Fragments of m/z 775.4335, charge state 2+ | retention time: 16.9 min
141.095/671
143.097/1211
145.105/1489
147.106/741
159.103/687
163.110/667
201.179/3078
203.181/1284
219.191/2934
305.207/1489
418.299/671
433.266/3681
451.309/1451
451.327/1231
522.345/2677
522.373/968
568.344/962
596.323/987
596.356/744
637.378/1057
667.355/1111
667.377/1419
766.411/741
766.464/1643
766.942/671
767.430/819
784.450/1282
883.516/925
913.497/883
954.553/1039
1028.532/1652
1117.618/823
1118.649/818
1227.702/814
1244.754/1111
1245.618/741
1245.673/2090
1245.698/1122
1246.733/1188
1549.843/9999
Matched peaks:
451.33,y1
637.38,y3
784.45,y4
883.52,y5
954.55,y6
1117.62,y7
433.27,b1
596.32,b2
667.38,b3
913.50,b5
1028.53,b6
767.43,y4-NH3
568.34,a2
766.94,precursor-NH3^2+
ID: [iTRAQ8plex]-QYAVFDAK[iTRAQ8plex] (0.99)
Modified residues: an iTRAQ 8-plex tag on the N-terminus and an iTRAQ 8-plex tag on K8 | Calculated mass: 1548.8762 Da | Intensity explained: 29% | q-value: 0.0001 | Observed mass: 1548.852 Da | Order not shown by the fragments: none

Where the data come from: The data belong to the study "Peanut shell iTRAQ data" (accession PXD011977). The biological source of the sample is Arachis hypogaea. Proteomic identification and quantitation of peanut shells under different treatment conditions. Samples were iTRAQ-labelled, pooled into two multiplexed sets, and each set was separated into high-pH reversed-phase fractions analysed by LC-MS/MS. Sample conditions: run type: fraction series; material: shell; extract: high-pH reversed-phase peptide fraction; itraq channels: mixed treatment conditions. The protein sample was treated with trypsin for digestion. Mass spectrometer: TripleTOF 5600.